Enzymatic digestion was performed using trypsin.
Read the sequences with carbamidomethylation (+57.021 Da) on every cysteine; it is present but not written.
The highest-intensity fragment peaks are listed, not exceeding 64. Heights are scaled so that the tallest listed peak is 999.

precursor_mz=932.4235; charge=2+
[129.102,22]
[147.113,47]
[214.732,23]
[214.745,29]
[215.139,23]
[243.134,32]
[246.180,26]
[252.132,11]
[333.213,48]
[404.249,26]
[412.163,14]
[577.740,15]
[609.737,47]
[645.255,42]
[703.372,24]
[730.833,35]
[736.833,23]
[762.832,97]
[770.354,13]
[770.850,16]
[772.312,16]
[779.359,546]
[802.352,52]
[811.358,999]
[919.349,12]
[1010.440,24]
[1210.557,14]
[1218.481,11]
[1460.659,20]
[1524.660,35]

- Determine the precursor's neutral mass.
  Take the m/z, subtract 1.00728, multiply what remains by 2, and you get 1862.832 Da.

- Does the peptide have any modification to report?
  Reportable modification: yes; oxidation on M10.

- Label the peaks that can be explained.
  129.102: y1-H2O, 147.113: y1, 215.139: a2, 243.134: b2, 246.180: y2, 252.132: int PPG, 333.213: y3, 404.249: y4, 412.163: int PPGC, 703.372: y7, 730.833: y14-CH4SO 2+, 762.832: y14 2+, 779.359: y15-CH4SO 2+, 802.352: y15-H2O 2+, 811.358: y15 2+, 1010.440: y9, 1210.557: y11, 1460.659: y14-CH4SO, 1524.660: y14

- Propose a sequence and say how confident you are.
  #1 IEPPGCSLCM(+15.99)GNQASVK [confident, 99%]

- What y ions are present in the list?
  y1, y2, y3, y4, y7, y9, y11, y14 and y15.

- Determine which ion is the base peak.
  At m/z 811.358 the ion is y15 2+, which denotes the last 15 residues (PPGCSLCMGNQASVK), charge 2+.

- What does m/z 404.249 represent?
  m/z 404.249, ion y4, the last 4 residues (ASVK), charge 1+.